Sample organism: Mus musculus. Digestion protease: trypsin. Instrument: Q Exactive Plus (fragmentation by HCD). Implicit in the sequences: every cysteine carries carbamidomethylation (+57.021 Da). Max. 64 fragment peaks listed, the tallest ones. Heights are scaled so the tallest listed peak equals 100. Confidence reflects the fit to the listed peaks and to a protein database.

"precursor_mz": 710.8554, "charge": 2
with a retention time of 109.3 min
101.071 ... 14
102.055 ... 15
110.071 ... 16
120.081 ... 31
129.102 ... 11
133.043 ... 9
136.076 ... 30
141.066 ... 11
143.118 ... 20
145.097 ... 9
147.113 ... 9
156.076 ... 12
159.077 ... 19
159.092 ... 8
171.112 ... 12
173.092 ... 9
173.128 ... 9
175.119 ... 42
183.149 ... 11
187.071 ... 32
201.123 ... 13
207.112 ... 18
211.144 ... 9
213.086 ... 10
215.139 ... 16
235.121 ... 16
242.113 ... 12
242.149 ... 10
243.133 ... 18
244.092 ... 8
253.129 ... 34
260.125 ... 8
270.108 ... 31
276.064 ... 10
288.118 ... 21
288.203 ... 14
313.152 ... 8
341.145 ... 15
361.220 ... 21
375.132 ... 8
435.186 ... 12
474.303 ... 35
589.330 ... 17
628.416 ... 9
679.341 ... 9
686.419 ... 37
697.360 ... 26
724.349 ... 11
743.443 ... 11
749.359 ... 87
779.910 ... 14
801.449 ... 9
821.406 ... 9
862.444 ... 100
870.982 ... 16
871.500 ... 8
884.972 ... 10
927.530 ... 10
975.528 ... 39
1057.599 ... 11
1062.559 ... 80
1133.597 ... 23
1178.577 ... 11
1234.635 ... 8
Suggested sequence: GETASLLCN(+0.98)ISVR
Conf.: 0.99
Formula: C58H101N17O22S; Mass error: -4.6 ppm; Explained intensity: 53%; Backbone bonds with an ion: 10 of 12; Protein match: Immunoglobulin superfamily member 8 (Igsf8, Q8R366); Species: Mus musculus; Precursor neutral mass: 1419.696 Da; Order taken from the database: G1-E2, S11-V12
Interpreted peaks:
| m/z | ion |
|---|---|
| 102.055 | immonium E |
| 133.043 | immonium C(cam) |
| 145.097 | internal-TA-CO |
| 159.077 | a2 |
| 173.092 | internal-TA |
| 173.128 | internal-SL-CO |
| 175.119 | y1 |
| 187.071 | b2 |
| 201.123 | internal-SL |
| 260.125 | a3 |
| 270.108 | b3-H2O |
| 276.064 | internal-CN(+0.98) |
| 288.118 | b3 |
| 341.145 | b4-H2O |
| 361.220 | y3 |
| 474.303 | y4 |
| 589.330 | y5 |
| 749.359 | y6 |
| 862.444 | y7 |
| 975.528 | y8 |
| 1062.559 | y9 |
| 1133.597 | y10 |
| 1234.635 | y11 |